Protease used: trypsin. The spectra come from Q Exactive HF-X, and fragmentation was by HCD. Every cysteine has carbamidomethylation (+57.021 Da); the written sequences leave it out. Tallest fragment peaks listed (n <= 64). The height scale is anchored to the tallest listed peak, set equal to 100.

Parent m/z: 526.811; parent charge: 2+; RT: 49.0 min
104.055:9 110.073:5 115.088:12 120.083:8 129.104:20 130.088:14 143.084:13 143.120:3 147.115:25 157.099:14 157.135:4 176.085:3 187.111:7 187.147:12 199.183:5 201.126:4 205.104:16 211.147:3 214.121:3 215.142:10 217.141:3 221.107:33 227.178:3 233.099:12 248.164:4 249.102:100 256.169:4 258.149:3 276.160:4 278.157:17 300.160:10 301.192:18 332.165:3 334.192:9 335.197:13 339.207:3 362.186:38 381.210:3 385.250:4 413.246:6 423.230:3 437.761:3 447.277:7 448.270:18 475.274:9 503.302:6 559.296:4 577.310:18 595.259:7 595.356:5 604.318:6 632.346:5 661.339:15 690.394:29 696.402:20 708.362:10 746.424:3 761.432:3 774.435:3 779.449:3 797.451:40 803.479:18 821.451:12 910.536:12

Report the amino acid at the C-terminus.
Lysine, written K.

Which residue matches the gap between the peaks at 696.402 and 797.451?
Subtraction gives 101.049, which matches the residue mass of threonine (T) (101.048).

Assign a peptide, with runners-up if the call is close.
AAITTFLSTK
Confidence: 0.99

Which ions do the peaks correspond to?
115.088 = a2+ | 120.083 = imm(F) | 129.104 = y1-H2O+ | 130.088 = y1-NH3+ | 143.084 = b2+ | 147.115 = y1+ | 248.164 = y2+ | 256.169 = b3+ | 335.197 = y3+ | 339.207 = b4-H2O+ | 595.356 = y5+ | 696.402 = y6+ | 797.451 = y7+ | 910.536 = y8+

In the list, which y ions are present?
y1, y2, y3, y5, y6, y7 and y8.

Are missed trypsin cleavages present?
Missed cleavages: none.